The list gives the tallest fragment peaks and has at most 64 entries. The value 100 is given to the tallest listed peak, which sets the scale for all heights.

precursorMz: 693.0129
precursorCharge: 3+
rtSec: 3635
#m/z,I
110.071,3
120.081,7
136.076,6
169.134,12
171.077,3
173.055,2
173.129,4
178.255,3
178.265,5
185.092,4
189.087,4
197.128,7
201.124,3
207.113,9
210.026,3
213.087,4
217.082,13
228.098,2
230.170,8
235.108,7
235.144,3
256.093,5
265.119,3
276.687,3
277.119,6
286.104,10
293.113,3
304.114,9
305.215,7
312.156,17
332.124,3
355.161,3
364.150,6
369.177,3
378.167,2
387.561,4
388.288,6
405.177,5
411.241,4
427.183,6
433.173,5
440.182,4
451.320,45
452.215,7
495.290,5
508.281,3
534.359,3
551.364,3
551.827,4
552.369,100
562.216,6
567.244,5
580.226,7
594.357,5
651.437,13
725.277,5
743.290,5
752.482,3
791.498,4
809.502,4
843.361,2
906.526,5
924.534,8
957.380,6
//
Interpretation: TDSFEYVDPVDGTVTK(tmtpro)
Match probability: 99%
Also possible: -
Formula: C86[13C]7H142N18[15N]2O33
Calculated monoisotopic mass: 2076.0224 Da
Share of listed intensity explained: 81%
Bonds covered: 11 of 15
Protein: Phosphoglucomutase-like protein 5 (Pgm5, Q8BZF8)
Position in protein: 476-491
Protein's organism: Mus musculus
Precursor neutral mass: 2076.017 Da
Residues the ladder does not order: T1-D2, F4-E5, V7-D8, P9-V10
Assigned peaks: 552.369 [y2] | 451.320 [y1] | 312.156 [int(VDP)] | 651.437 [y3] | 217.082 [b2] | 169.134 [int(PV-CO)] | 286.104 [b3-H2O] | 207.113 [int(SF-CO)] | 304.114 [b3] | 924.534 [y6] | 120.081 [imm. F] | 305.215 [tag ion] | 197.128 [int(PV)] | 235.108 [int(SF)] | 580.226 [b5] | 364.150 [int(SFE)] | 277.119 [int(FE)] | 427.183 [int(DPVD)] | 136.076 [imm. Y] | 957.380 [b8] | 562.216 [b5-H2O] | 725.277 [b6-H2O] | 906.526 [y6-H2O] | 743.290 [b6] | 433.173 [b4-H2O] | 809.502 [y5] | 189.087 [a2] | 173.129 [int(TV-CO)] | 213.087 [int(DP)] | 791.498 [y5-H2O] | 551.827 [y8-H2O(2+)] | 185.092 [int(DP-CO)] | 440.182 [int(FEY)] | 293.113 [int(EY)] | 752.482 [y4] | 265.119 [int(EY-CO)] | 201.124 [int(TV)] | 534.359 [y2-H2O] | 276.687 [y2(2+)] | 369.177 [int(PVDG)] | 378.167 [int(YVD)] | 173.055 [int(DG)]

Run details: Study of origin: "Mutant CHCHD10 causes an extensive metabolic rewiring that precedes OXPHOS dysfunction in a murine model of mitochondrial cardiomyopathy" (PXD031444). Species sampled: Mus musculus. Sample conditions: material: heart. The protein sample was treated with trypsin for digestion. Instrument = Orbitrap Fusion Lumos; fragmentation = HCD.